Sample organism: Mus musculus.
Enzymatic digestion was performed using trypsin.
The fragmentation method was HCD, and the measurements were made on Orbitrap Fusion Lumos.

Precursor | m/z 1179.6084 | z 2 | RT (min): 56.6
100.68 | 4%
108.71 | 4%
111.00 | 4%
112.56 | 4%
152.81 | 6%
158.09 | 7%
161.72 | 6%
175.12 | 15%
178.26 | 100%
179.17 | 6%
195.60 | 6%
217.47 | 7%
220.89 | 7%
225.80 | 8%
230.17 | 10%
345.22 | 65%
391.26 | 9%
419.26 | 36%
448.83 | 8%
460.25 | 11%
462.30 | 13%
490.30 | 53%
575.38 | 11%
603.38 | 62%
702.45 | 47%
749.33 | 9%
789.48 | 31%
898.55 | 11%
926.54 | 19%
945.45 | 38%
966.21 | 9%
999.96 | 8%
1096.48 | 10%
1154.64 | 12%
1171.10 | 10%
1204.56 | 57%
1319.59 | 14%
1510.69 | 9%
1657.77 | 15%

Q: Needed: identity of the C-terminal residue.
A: Arginine [R].

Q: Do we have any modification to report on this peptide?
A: Yes. Mods: a TMTpro tag on the N-terminus and carbamidomethylation on C14.

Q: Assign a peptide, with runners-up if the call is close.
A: [+304.2071]-NALVSHLDGTTPVC[+57.0215]EDIGR - firm

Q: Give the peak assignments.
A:
ion	m/z
y3	345.22
b3	603.38
y11	1204.56
b2	490.30
b4	702.45
y8	945.45
b1	419.26
b5	789.48
b6	926.54
y1	175.12
y12	1319.59
a2	462.30
b8	1154.64
y4	460.25
a6	898.55
a3	575.38
prec-NH3^2+	1171.10
a1	391.26
y6	749.33
y1-NH3	158.09